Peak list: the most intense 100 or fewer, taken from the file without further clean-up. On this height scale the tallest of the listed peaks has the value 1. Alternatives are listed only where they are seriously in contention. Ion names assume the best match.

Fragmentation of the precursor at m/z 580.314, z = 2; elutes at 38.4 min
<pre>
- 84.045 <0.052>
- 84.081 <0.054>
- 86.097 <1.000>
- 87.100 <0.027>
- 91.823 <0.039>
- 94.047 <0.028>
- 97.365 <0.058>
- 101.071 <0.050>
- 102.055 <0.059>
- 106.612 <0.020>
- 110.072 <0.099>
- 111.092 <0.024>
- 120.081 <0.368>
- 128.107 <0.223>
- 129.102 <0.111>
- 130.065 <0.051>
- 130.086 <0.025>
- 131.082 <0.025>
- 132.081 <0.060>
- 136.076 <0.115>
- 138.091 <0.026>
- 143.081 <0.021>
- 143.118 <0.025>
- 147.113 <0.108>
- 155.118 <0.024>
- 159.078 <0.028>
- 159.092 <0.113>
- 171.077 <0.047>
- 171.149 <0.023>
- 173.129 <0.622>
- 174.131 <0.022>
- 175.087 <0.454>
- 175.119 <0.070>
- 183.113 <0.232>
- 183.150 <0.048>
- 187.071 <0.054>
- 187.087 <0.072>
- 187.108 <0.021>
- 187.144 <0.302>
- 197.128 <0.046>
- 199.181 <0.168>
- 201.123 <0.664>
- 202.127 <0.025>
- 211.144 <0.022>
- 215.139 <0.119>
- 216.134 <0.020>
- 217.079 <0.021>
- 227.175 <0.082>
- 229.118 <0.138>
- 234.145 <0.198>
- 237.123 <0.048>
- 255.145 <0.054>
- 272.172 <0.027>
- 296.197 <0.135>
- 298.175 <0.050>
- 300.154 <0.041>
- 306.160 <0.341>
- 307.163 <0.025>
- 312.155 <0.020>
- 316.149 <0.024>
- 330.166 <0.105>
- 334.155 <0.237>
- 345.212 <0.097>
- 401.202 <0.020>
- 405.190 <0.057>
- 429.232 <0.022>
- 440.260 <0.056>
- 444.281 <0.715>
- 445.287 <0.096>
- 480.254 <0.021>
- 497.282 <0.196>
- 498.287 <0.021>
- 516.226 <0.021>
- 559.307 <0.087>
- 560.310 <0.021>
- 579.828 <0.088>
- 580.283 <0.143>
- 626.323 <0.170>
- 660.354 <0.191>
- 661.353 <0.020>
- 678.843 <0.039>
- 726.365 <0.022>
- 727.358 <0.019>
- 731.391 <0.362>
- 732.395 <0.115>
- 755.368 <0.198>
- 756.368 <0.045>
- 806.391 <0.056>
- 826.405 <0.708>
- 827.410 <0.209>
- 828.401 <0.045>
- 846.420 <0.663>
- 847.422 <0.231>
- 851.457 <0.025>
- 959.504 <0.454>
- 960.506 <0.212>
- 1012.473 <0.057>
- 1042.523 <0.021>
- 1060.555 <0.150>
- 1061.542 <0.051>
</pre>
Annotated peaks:
147.113,y1
234.145,y2
444.281,y4
559.307,y5
660.354,y6
731.391,y7
846.420,y8
959.504,y9
480.254,y9²⁺
1060.555,y10
201.123,b2
429.232,b4
129.102,y1-H2O
130.086,y1-NH3
216.134,y2-H2O
828.401,y8-H2O
183.113,b2-H2O
296.197,b3-H2O
173.129,a2
159.078,internal-DA-CO
183.150,internal-PI-CO
187.071,internal-DA
187.144,internal-TL-CO
197.128,internal-TL-H2O
211.144,internal-PI
215.139,internal-TL
229.118,internal-LD
298.175,internal-PIS
300.154,internal-LDA
312.155,internal-TLD-H2O
330.166,internal-TLD
401.202,internal-TLDA
84.081,imm K-NH3
86.097,imm L/I
87.100,imm L/I+i
174.131,a2+i
202.127,b2+i
445.287,y4+i
560.310,y5+i
661.353,y6+i
732.395,y7+i
847.422,y8+i
960.506,y9+i
Hits:
#1 VTLDATDPISK	0.99
Elemental formula: C50H86N12O19; Monoisotopic mass: 1158.6132 Da; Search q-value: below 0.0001; From protein: Periplasmic nitrate reductase (napA, A1BB88); Position in protein: 807-817; Observed mass: 1158.613 Da; Order not fixed by the main ion series: P8-I9
Likely also present: FWAEEGPAPR, 2+, precursor 580.28. Ions: y1 175.119, y2 272.172, b2 334.155, b3 405.190, y4 440.260, y5 497.282, y6 626.323, y7 755.368, y8 826.405

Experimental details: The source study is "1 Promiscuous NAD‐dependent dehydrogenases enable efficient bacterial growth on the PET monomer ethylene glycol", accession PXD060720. The sample analysed here came from Paracoccus denitrificans SD1. Sample details: material: cells. The protease here was trypsin. These are HCD spectra acquired on Orbitrap Exploris 480.